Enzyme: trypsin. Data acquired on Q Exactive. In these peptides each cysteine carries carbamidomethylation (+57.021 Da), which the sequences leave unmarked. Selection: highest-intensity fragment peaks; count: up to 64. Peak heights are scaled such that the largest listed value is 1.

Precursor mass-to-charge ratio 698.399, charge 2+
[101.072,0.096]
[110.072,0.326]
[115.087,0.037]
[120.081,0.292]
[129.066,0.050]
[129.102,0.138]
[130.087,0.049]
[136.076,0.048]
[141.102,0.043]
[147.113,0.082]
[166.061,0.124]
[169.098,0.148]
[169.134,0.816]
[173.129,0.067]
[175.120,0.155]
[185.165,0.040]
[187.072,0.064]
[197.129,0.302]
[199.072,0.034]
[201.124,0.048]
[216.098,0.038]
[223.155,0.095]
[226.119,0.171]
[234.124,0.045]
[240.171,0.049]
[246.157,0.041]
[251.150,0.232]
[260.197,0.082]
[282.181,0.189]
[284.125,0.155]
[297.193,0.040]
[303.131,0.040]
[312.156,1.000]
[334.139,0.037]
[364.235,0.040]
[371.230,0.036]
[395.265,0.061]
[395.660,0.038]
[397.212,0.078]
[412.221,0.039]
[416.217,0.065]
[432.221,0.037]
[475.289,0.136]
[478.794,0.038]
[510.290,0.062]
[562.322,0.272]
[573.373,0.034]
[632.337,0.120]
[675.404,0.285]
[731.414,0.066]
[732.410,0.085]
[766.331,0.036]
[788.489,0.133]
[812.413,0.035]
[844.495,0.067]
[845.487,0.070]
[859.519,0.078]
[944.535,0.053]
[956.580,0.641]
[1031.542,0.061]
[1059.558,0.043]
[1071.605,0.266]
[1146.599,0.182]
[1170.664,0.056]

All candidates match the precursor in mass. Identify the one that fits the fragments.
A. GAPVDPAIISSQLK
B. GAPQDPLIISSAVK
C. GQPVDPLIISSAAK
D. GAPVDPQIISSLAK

Candidate A, GAPVDPAIISSQLK. Match counts for b and y ions: 13 for A, 4 for B, 1 for C and 8 for D.

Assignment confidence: 0.99
Fragment assignments:
- 312.156: int(PVD)
- 956.580: y9+
- 675.404: y6+
- 562.322: y5+
- 1071.605: y10+
- 282.181: int(PAI)
- 226.119: b3+
- 284.125: int(DPA)
- 129.102: y1-H2O+
- 475.289: y4+
- 788.489: y7+
- 101.072: a2+
- 260.197: y2+
- 147.113: y1+
- 397.212: int(DPAI)
- 859.519: y8+
- 416.217: int(ISSQ)
- 395.265: int(PAII)
- 1170.664: y11+
- 129.066: b2+
- 130.087: y1-NH3+
- 303.131: int(SSQ)
- 478.794: y9++
- 371.230: y3-NH3+